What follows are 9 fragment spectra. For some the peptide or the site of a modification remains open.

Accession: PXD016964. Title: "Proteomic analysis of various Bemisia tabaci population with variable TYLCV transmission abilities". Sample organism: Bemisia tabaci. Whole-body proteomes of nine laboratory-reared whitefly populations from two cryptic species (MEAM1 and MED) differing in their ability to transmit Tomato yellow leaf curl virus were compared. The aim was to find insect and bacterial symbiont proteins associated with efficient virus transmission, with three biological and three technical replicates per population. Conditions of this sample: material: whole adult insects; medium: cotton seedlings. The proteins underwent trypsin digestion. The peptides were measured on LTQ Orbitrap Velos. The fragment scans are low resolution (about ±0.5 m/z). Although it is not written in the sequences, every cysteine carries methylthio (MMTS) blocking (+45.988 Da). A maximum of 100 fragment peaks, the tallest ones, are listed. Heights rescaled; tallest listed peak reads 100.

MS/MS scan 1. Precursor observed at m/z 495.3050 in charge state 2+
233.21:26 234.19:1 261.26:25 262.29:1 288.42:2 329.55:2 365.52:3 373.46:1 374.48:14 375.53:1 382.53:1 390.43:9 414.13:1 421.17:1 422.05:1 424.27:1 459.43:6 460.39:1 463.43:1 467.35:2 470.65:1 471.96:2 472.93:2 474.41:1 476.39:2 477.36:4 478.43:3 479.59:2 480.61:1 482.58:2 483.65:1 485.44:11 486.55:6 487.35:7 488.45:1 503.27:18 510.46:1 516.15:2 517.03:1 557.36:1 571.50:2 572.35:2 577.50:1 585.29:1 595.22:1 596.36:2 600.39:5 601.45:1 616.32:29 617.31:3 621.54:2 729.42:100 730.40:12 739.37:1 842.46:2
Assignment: FLLLLNEK (prob. 0.80)
Precursor neutral mass: 988.595 Da
Annotated peaks: 729.42 [y6], 616.32 [y5], 233.21 [a2], 261.26 [b2], 503.27 [y4], 730.40 [y6 isotope], 487.35 [b4], 600.39 [b5], 617.31 [y5 isotope], 842.46 [y7], 572.35 [a5], 488.45 [b4 isotope], 601.45 [b5 isotope]

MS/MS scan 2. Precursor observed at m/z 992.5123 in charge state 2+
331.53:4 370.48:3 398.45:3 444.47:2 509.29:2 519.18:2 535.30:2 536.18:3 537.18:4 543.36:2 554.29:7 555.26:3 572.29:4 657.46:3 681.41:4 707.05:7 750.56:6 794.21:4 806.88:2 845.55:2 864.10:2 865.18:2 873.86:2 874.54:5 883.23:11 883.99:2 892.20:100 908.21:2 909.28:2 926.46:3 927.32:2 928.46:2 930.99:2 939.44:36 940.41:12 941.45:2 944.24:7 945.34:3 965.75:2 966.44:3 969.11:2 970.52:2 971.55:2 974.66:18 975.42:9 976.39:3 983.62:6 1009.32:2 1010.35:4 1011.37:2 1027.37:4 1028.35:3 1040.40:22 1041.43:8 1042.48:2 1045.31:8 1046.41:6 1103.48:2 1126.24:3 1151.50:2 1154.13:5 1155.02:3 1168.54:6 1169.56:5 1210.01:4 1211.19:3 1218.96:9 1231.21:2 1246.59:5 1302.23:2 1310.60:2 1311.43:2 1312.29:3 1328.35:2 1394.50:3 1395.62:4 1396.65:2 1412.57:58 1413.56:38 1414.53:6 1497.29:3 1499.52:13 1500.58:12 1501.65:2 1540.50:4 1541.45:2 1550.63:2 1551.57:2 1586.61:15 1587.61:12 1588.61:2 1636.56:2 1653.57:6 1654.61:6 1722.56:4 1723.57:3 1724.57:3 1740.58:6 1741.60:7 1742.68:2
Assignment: SNPVSSPFQTPNANVLSPK (prob. 0.99)
Monoisotopic mass: 1983.0062 Da; Error: +2.0 ppm; Precursor neutral mass: 1983.010 Da
Annotated peaks: 892.20 [y17 2+], 1412.57 [y13], 1413.56 [y13 isotope], 939.44 [y9], 1040.40 [y10], 1586.61 [y15], 1499.52 [y14], 940.41 [y9 isotope], 1500.58 [y14 isotope], 1587.61 [y15 isotope], 883.23 [y17-H2O 2+ or y17-NH3 2+], 1045.31 [b10], 1041.43 [y10 isotope], 1741.60 [b17 isotope], 944.24 [b9], 1653.57 [b16], 1740.58 [b17], 1168.54 [y11], 1046.41 [b10 isotope], 1654.61 [b16 isotope], 1169.56 [y11 isotope], 1722.56 [b17-H2O], 1395.62 [y13-NH3], 1027.37 [b10-H2O], 1540.50 [b15], 1394.50 [y13-H2O], 945.34 [b9 isotope], 1151.50 [y11-NH3], 1541.45 [b15 isotope], 1396.65 [y13-NH3 isotope]

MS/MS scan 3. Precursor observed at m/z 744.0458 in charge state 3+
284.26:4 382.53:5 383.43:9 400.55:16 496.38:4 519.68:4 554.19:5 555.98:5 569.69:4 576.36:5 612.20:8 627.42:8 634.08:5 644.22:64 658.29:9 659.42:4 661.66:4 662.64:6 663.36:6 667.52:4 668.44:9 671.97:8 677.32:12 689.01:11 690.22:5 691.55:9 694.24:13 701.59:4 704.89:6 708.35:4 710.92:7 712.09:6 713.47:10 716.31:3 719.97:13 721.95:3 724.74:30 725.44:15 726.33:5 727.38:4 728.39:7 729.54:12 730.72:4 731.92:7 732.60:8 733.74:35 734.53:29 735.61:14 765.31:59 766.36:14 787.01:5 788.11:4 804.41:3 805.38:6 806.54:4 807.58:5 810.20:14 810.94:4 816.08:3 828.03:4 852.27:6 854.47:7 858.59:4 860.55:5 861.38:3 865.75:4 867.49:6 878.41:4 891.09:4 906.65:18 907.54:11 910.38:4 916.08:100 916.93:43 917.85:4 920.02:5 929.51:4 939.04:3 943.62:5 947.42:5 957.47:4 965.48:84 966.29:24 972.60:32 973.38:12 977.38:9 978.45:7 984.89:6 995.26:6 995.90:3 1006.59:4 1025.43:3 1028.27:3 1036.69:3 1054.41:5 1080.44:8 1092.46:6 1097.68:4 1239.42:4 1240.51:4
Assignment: TGKLPDLEHFDATFFGVHAK (prob. 0.99)
Monoisotopic mass: 2229.1219 Da; Error: -2.8 ppm; Precursor neutral mass: 2229.116 Da
Annotated peaks: 916.08 [y16 2+], 972.60 [y17 2+], 906.65 [y8], 400.55 [b4], 725.44 [b7], 810.20 [y14 2+], 689.01 [y12 2+], 907.54 [y8 isotope], 713.47 [b13 2+], 383.43 [b4-NH3], 691.55 [y18 3+], 658.29 [y6], 627.42 [b11 2+], 854.47 [b8], 726.33 [b7 isotope], 659.42 [y6 isotope], 1036.69 [y18 2+]

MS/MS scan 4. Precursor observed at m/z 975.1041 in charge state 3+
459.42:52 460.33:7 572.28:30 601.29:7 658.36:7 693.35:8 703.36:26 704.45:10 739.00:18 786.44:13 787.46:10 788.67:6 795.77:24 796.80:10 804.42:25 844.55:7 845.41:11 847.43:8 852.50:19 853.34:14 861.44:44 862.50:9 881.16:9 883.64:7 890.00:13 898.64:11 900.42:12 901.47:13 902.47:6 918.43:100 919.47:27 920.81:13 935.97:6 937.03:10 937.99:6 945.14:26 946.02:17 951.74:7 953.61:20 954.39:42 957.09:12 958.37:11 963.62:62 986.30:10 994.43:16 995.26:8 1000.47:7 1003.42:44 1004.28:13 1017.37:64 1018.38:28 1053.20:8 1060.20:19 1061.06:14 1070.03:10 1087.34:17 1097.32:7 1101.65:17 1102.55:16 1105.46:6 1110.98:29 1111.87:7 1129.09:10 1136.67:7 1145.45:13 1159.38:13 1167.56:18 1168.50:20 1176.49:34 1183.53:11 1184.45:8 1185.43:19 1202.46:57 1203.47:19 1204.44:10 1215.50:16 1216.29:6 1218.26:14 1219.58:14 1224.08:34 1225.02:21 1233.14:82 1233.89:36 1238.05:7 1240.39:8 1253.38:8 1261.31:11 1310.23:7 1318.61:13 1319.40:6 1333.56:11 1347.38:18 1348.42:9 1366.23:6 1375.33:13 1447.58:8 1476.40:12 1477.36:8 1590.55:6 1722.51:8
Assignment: ITNDDRENEMEENMGQVNTMIGNLR (prob. 0.99)
Monoisotopic mass: 2922.2906 Da; Error: -0.0 ppm; Precursor neutral mass: 2922.290 Da
Annotated peaks: 918.43 [y8], 1233.14 [b21 2+], 1017.37 [y9], 1202.46 [y11], 861.44 [b14 2+], 1003.42 [b17 2+], 1224.08 [b21-H2O 2+], 1176.49 [b20 2+], 572.28 [y5], 1110.98 [b19 2+], 1018.38 [y9 isotope], 919.47 [y8 isotope], 703.36 [y6], 804.42 [y7], 795.77 [b13 2+], 852.50 [b14-H2O 2+], 1203.47 [y11 isotope], 739.00 [b12 2+], 1167.56 [b20-H2O 2+], 1347.38 [b11], 1087.34 [b9], 994.43 [b17-H2O 2+], 1318.61 [b23 2+], 1375.33 [b24 2+], 1145.45 [y10], 890.00 [b15 2+], 900.42 [y8-H2O], 958.37 [b8], 1333.56 [y12], 1183.53 [y20 2+], 704.45 [y6 isotope], 1348.42 [b11 isotope], 1240.39 [y21 2+], 1447.58 [y13], 658.36 [y12-H2O 2+], 1000.47 [y9-NH3], 1366.23 [b24-H2O 2+], 1590.55 [b13], 1105.46 [y19 2+]

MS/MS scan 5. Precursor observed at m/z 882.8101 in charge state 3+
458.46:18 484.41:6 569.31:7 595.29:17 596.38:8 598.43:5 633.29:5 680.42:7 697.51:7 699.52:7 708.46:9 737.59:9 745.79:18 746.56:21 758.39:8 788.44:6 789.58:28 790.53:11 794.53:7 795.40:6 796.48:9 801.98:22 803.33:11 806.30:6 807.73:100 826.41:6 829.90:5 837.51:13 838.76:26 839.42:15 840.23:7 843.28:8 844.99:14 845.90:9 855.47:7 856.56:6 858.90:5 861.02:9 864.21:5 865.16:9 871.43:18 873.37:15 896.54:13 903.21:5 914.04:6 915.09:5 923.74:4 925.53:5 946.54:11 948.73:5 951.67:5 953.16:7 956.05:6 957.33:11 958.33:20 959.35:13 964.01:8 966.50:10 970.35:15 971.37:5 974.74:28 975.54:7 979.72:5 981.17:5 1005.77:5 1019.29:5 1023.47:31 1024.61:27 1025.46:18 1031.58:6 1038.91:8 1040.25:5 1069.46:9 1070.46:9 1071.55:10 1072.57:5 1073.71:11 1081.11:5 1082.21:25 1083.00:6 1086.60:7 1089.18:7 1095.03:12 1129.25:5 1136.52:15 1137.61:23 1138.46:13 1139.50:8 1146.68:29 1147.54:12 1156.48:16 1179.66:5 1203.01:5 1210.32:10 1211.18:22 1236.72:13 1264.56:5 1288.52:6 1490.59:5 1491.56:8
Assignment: IIKENTGVDVSPEQLGEEIHGLLR (prob. 0.99)
Monoisotopic mass: 2645.4024 Da; Error: +2.3 ppm; Precursor neutral mass: 2645.408 Da
Annotated peaks: 807.73 [y22 3+], 1023.47 [y9], 1146.68 [y21 2+], 789.58 [y14 2+], 974.74 [y18 2+], 1082.21 [y20 2+], 1137.61 [y21-H2O 2+], 745.79 [y13 2+], 595.29 [y5], 1156.48 [b11], 1136.52 [y10], 970.35 [b9 or b18 2+], 1236.72 [b23 2+], 896.54 [y16 2+ or b17-H2O 2+], 1095.03 [b20 2+], 803.33 [b15-H2O 2+], 966.50 [y8], 708.46 [y6], 1069.46 [b10], 596.38 [y5 isotope], 697.51 [y12 2+], 855.47 [b8], 1264.56 [y11]

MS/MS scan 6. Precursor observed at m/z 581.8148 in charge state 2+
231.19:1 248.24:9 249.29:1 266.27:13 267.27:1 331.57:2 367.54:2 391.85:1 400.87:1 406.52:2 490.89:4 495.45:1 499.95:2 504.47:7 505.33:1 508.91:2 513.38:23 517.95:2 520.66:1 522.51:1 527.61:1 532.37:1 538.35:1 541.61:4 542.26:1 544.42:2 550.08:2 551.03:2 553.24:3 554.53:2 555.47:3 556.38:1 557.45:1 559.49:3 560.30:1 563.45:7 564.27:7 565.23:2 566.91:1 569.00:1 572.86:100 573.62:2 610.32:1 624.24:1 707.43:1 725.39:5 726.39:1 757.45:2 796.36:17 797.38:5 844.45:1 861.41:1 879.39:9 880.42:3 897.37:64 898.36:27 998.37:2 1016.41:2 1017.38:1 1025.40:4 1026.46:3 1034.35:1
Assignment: HKTATAFSTAK (prob. 0.99)
Monoisotopic mass: 1161.6142 Da; Error: +0.7 ppm; Precursor neutral mass: 1161.615 Da
Annotated peaks: 572.86 [precursor-H2O 2+], 897.37 [y9], 898.36 [y9 isotope], 513.38 [y10 2+], 796.36 [y8], 266.27 [b2], 248.24 [b2-H2O], 879.39 [y9-H2O], 797.38 [y8 isotope], 725.39 [y7], 1025.40 [y10], 1026.46 [y10 isotope], 553.24 [y5], 998.37 [b10-H2O], 1016.41 [b10], 726.39 [y7 isotope], 1017.38 [b10 isotope]

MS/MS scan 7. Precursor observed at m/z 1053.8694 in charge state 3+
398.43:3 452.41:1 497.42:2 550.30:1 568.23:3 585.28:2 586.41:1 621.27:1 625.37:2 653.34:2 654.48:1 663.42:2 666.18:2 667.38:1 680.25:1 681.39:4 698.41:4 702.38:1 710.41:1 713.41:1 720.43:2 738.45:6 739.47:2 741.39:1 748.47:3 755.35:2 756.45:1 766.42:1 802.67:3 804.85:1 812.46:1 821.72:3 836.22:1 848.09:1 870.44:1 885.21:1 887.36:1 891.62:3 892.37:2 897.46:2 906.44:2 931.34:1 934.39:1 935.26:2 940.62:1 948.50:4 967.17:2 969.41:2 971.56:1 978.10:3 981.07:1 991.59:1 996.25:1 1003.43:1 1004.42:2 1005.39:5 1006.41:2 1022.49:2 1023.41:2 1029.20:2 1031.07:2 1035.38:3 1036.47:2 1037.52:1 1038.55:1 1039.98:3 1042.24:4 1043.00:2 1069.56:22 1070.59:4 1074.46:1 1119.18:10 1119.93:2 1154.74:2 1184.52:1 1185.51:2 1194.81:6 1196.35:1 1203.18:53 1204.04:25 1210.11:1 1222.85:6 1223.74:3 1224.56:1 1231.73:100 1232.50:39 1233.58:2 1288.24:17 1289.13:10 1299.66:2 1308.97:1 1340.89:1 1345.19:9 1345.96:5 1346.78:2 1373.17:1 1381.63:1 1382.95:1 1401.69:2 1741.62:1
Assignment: LDELNLGPAVNQNSAQSSHSQVEIMVPGPK (prob. 0.90)
Monoisotopic mass: 3158.5666 Da; Error: +6.2 ppm; Precursor neutral mass: 3158.586 Da
Annotated peaks: 1231.73 [y24 2+], 1203.18 [y23 2+], 1069.56 [y20 2+], 1288.24 [y25 2+], 1119.18 [y21 2+], 1345.19 [y26 2+], 738.45 [b7-NH3], 698.41 [b6], 948.50 [y18 2+], 681.39 [b6-NH3], 748.47 [y14 2+], 891.62 [y17 2+], 568.23 [b5-NH3], 398.43 [y4], 802.67 [y23 3+], 978.10 [y28 3+], 821.72 [y24 3+], 1154.74 [y22 2+], 1022.49 [b10], 739.47 [b7-NH3 isotope]

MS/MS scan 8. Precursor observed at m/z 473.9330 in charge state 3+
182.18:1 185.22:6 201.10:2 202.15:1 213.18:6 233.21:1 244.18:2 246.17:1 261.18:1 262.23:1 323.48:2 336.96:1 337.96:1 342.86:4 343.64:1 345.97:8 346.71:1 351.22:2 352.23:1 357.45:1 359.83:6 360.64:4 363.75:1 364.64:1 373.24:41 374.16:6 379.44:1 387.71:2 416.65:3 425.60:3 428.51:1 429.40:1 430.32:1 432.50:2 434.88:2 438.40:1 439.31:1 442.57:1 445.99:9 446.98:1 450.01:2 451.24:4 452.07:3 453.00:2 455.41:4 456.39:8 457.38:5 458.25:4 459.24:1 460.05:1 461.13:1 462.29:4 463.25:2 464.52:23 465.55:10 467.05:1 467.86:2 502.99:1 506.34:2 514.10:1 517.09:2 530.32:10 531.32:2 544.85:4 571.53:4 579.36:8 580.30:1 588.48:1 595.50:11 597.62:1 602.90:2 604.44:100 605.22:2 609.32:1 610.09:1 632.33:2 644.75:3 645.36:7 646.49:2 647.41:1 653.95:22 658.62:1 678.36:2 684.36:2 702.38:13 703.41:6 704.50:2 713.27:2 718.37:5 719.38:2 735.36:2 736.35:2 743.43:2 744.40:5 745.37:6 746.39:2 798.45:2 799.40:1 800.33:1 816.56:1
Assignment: IVKETFGDGLNVK (prob. 0.99)
Monoisotopic mass: 1418.7769 Da; Error: +0.2 ppm; Precursor neutral mass: 1418.777 Da
Annotated peaks: 604.44 [y11 2+], 653.95 [y12 2+], 702.38 [y7], 595.50 [y11-H2O 2+], 530.32 [y5], 445.99 [b8 2+], 645.36 [y6], 185.22 [a2], 213.18 [b2], 703.41 [y7 isotope], 359.83 [b6 2+], 718.37 [b6], 646.49 [y6 isotope], 684.36 [y7-H2O], 531.32 [y5 isotope], 719.38 [b6 isotope]

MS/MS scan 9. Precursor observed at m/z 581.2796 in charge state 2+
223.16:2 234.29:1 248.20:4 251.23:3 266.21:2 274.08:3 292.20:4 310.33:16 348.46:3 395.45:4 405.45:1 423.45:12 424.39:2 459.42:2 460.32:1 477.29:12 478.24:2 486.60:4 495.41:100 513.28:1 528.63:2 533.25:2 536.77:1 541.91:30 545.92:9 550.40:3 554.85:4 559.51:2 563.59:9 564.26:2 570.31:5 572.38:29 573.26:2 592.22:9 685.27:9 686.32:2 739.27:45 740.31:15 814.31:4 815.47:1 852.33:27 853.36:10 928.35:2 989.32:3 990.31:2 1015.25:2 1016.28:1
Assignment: ATHLFDENSK (prob. 0.99)
Monoisotopic mass: 1160.5462 Da; Error: -1.3 ppm; Precursor neutral mass: 1160.545 Da
Annotated peaks: 495.41 [y8 2+], 739.27 [y6], 572.38 [precursor-H2O 2+], 852.33 [y7], 310.33 [b3], 740.31 [y6 isotope], 423.45 [b4], 477.29 [y4], 853.36 [y7 isotope], 685.27 [b6], 592.22 [y5], 545.92 [y9 2+], 570.31 [b5], 292.20 [b3-H2O], 814.31 [b7], 989.32 [y8], 1015.25 [b9], 424.39 [b4 isotope], 990.31 [y8 isotope], 686.32 [b6 isotope], 928.35 [b8], 478.24 [y4 isotope], 815.47 [b7 isotope], 1016.28 [b9 isotope]